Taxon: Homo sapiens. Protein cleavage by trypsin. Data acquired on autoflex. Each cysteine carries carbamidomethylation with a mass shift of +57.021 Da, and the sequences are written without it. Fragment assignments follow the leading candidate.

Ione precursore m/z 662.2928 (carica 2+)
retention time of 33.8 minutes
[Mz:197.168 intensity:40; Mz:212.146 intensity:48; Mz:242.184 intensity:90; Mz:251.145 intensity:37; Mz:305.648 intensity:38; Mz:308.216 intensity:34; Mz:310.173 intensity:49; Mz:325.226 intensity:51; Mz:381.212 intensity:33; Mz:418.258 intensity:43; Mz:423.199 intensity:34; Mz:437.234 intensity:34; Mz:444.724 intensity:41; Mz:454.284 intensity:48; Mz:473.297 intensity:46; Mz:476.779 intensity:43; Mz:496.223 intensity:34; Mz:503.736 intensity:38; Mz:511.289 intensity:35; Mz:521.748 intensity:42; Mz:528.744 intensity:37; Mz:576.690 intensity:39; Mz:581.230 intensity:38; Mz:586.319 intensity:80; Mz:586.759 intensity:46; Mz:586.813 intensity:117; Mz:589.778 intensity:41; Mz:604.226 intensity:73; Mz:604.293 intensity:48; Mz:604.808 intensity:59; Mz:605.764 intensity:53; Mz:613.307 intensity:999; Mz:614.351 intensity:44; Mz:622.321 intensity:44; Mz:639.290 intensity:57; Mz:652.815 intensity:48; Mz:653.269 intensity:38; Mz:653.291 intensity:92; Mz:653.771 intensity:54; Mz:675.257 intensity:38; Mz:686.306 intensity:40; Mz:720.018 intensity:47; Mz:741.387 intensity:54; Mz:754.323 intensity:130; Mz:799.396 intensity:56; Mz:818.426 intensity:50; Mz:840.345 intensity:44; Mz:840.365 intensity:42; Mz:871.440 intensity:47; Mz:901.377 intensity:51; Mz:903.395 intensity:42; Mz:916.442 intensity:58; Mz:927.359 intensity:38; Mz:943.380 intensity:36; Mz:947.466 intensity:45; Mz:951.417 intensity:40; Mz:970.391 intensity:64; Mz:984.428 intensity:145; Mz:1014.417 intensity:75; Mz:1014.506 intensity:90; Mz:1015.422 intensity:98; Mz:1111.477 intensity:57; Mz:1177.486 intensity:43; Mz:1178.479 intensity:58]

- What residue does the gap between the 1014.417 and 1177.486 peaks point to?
  Measured gap 163.069 versus residue mass 163.063: a match to tyrosine (Y).

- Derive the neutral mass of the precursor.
  1322.571 Da, i.e. (m/z − 1.00728) × 2.

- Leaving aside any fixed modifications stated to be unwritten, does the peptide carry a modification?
  Modified: yes (phosphorylation on T3).

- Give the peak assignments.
  b2 (242.184); y2 (310.173); b3-H3PO4 (325.226); y3 (381.212); b3 (423.199); p-H3PO4²⁺ (613.307); y5 (639.290); p-H2O²⁺ (653.291); y6 (754.323); y7 (901.377); b8-H3PO4 (916.442); b7 (943.380); y8-H3PO4 (984.428); b8 (1014.417); b9 (1177.486); y9-NH3 (1178.479)

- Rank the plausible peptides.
  KLT[Phospho]FDEEAYK - 99%